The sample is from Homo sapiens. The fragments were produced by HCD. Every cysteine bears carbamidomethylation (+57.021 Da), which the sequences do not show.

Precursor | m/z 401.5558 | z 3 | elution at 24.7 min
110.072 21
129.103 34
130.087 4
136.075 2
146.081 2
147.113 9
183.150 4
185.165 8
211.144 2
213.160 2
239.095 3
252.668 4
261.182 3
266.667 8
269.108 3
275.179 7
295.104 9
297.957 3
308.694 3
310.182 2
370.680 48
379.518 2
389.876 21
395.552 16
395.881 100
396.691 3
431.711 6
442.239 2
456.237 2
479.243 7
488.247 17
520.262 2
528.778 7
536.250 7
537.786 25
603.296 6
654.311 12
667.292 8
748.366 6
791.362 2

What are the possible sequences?
1) KVIAHSEYQK (confidence 0.99)

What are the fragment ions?
immonium H = 110.072, y1-H2O = 129.103, y1-NH3 = 130.087, immonium Y = 136.075, y1 = 147.113, internal-VI-CO = 185.165, b2-NH3 = 211.144, internal-VI = 213.160, b5-NH3++ = 266.667, b5++ = 275.179, b6-NH3++ = 310.182, p-H2O+++ = 395.552, p-NH3+++ = 395.881, y7++ = 431.711, b8-NH3++ = 456.237, y8-H2O++ = 479.243, y8++ = 488.247, b9-NH3++ = 520.262, b9++ = 528.778, y9++ = 537.786, y5 = 654.311, y6 = 791.362

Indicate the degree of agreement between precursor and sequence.
The computed m/z is 401.5558; the error is therefore 0.0 ppm.

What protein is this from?
5-formyltetrahydrofolate cyclo-ligase (MTHFS, P49914), residues 39 to 48.

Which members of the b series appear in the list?
b5 and b9.